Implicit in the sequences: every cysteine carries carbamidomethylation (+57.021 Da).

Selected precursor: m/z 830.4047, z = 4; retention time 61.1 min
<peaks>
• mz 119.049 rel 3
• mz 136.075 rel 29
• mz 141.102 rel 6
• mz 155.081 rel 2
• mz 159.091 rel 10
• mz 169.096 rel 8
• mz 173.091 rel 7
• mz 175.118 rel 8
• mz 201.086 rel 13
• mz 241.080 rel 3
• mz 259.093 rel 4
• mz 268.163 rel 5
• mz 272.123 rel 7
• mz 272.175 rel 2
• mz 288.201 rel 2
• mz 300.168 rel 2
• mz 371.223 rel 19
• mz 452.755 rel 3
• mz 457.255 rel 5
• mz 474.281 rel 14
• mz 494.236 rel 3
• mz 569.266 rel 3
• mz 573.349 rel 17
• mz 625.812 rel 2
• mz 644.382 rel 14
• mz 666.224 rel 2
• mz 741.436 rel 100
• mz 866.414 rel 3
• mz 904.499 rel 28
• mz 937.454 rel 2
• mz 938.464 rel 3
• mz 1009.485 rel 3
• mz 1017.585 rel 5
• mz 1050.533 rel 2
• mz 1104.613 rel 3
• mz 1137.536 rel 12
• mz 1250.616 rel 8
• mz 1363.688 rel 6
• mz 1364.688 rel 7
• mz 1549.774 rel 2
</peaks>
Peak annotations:
mz,ion
136.08,Y immonium
141.10,internal-PA-CO
159.09,W immonium
169.10,internal-PA
173.09,a2
175.12,y1
201.09,b2
241.08,internal-EE-H2O
259.09,internal-EE
268.16,internal-PAV
272.12,b3
272.18,internal-LW-CO
288.20,y2
300.17,internal-LW
371.22,y6++
452.76,y7++
457.26,y3-NH3
474.28,y3
569.27,b11++
573.35,y4
625.81,b12++
644.38,y5
741.44,y6
904.50,y7
1009.49,b10
1017.59,y8
1104.61,y9
1137.54,b11
1250.62,b12
1363.69,b13
1364.69,b13 isotope
1549.77,b14
Top hit: AEALDGAHLMQILWYDEEESLYPAVWLR
Certainty: near certain
Could also be: n/a
Monoisotopic mass: 3317.6067 Da
Protein match: Gamma-butyrobetaine dioxygenase (BBOX1, O75936)
Position in protein: 8-35
Neutral mass: 3317.590 Da
Order taken from the database: A1-E2, L4-M10, Y15-E19

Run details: Sample source (organism): Homo sapiens. Digestion of the proteins employed trypsin. Fragmentation method: HCD.